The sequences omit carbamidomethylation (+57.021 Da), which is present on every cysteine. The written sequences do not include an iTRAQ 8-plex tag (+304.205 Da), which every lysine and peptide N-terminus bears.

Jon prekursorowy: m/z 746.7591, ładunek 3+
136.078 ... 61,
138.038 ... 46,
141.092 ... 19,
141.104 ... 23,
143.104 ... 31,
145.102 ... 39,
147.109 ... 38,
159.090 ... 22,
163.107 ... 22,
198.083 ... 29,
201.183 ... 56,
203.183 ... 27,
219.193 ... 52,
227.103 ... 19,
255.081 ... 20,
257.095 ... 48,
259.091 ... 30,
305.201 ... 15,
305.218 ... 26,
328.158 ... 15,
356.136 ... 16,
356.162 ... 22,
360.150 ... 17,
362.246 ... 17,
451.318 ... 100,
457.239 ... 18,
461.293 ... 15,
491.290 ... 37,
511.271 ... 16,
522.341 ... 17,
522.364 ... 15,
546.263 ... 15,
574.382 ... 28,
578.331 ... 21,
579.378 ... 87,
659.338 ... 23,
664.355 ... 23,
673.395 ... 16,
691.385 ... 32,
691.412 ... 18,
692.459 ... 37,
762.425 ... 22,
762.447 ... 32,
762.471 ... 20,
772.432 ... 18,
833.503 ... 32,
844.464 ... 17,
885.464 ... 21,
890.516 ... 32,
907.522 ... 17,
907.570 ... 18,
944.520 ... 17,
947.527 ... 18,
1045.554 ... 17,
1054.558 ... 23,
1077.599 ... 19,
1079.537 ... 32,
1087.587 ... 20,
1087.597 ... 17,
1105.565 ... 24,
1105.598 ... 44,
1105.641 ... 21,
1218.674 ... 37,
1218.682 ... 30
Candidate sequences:
1. WSIAAGTNLLSQLGAK - 99%
Modified residues: only the fixed ones | Molecular formula: C87[13C]14H168N26[15N]2O28 | Bonds covered: 11 of 15 | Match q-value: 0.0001 | Observed mass: 2237.255 Da | Order not fixed by the main ion series: A5-G6, T7-N8, L10-Q12
Peak annotations:
m/z 159.090: imm(W)
m/z 451.318: y1
m/z 491.290: b1
m/z 522.364: y2
m/z 578.331: b2
m/z 579.378: y3
m/z 673.395: b3-H2O
m/z 691.412: b3
m/z 692.459: y4
m/z 762.447: b4
m/z 890.516: b6
m/z 1077.599: a8
m/z 1087.587: b8-H2O
m/z 1105.598: b8
m/z 1218.682: b9

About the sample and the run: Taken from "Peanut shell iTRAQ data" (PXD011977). Sample: Arachis hypogaea. Proteolysis was carried out with trypsin. The experiment used TripleTOF 5600 as its mass spectrometer.